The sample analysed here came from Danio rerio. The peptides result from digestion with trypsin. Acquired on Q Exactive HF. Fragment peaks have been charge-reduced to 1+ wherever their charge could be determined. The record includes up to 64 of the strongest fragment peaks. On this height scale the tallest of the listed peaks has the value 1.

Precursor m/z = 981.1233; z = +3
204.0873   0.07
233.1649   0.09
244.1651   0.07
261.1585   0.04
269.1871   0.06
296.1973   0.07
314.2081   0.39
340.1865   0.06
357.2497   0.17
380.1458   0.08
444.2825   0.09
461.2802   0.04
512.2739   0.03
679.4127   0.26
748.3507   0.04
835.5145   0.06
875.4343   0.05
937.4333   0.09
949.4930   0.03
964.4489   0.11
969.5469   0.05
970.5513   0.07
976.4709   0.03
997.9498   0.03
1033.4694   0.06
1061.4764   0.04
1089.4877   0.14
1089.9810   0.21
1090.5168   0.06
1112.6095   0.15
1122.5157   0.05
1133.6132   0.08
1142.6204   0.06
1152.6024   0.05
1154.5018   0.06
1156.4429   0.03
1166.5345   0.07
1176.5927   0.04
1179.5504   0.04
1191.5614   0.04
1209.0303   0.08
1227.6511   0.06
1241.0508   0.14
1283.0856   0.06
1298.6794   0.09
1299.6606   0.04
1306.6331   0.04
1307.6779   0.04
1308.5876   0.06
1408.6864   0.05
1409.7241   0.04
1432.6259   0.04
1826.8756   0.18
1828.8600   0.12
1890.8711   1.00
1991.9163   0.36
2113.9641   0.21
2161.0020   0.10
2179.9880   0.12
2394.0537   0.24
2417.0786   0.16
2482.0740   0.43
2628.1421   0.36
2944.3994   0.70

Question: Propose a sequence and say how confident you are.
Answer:
- SLLFSSEGETPC(+57.02)C(+57.02)M(+15.99)VDNYRPPQPLK (confidence 99%)

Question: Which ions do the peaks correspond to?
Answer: 1890.8711 [y15], 314.2081 [b3], 2628.1421 [y22], 1991.9163 [y16], 679.4127 [y6], 2394.0537 [y20], 1089.9810 [y18++ iso1], 1826.8756 [y15-CH4SO], 357.2497 [y3], 2417.0786 [y21-CH4SO], 1112.6095 [y9], 1241.0508 [y21++], 1089.4877 [y18++], 937.4333 [y15-NH3++], 233.1649 [internal LF-CO], 296.1973 [b3-H2O], 1308.5876 [b12], 835.5145 [y7], 1227.6511 [y10], 261.1585 [internal LF], 461.2802 [b4]

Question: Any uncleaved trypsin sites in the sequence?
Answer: No site was missed.

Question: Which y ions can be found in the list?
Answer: y3, y6, y7, y9, y10, y15, y16, y18, y20, y21 and y22.

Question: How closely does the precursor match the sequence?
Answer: Since the calculated m/z is 981.1225, the error works out to +0.8 ppm.